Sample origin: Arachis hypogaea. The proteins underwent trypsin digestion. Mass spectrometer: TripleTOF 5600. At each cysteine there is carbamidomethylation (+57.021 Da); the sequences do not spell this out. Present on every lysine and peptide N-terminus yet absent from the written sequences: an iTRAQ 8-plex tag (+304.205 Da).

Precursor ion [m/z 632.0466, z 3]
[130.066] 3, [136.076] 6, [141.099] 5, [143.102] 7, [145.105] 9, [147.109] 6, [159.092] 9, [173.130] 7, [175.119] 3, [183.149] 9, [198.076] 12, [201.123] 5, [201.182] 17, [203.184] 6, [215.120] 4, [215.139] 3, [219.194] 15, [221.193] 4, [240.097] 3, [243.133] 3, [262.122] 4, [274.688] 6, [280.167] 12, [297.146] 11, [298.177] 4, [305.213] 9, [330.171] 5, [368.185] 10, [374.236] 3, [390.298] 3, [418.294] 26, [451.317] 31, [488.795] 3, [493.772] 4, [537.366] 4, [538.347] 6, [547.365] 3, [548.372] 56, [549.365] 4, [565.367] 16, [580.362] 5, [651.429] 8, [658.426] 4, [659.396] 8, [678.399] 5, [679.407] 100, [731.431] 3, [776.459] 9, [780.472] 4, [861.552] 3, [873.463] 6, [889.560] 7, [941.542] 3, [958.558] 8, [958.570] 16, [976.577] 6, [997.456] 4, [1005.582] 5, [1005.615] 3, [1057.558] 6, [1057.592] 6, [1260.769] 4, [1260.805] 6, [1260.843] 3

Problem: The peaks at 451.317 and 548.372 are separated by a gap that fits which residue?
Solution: The distance between the peaks is 97.055, which fits the residue mass of proline (P), 97.053.

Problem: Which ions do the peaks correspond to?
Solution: 173.130 int IS-CO | 201.123 int IS | 215.139 int LE-CO | 243.133 int LE | 274.688 y2^2 | 280.167 int PIS-H2O | 298.177 int PIS | 305.213 whole tag | 390.298 a1 | 418.294 b1 | 451.317 y1 | 537.366 a2 | 547.365 b2-H2O | 548.372 y2 | 565.367 b2 | 659.396 y3-NH3 | 679.407 b3 | 776.459 b4 | 861.552 a5 | 889.560 b5 | 958.570 b6-H2O | 976.577 b6 | 1005.582 y6

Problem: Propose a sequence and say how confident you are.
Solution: LFNPISLEQPK - secure, 99%

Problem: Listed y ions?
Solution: y1, y2 and y6.